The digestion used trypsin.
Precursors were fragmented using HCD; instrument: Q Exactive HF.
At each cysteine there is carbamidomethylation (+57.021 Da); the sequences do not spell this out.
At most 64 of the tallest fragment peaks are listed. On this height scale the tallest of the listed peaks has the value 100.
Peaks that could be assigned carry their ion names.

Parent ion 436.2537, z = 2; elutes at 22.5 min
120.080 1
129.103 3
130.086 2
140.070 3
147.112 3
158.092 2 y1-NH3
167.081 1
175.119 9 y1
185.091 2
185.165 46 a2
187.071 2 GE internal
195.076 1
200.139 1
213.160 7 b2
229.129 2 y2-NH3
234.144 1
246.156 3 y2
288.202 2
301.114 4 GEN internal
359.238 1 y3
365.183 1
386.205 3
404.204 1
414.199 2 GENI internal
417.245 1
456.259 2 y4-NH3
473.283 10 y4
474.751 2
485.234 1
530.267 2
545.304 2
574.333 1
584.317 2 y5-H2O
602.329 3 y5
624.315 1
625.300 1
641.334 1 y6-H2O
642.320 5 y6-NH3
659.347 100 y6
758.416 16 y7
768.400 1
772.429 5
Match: LVGENIAR
Confidence in the match: 0.99
Chemical formula: C37H66N12O12; Theoretical neutral mass: 870.4923 Da; Error: +0.6 ppm; Explained intensity: 83%; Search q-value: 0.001; Precursor neutral mass: 870.493 Da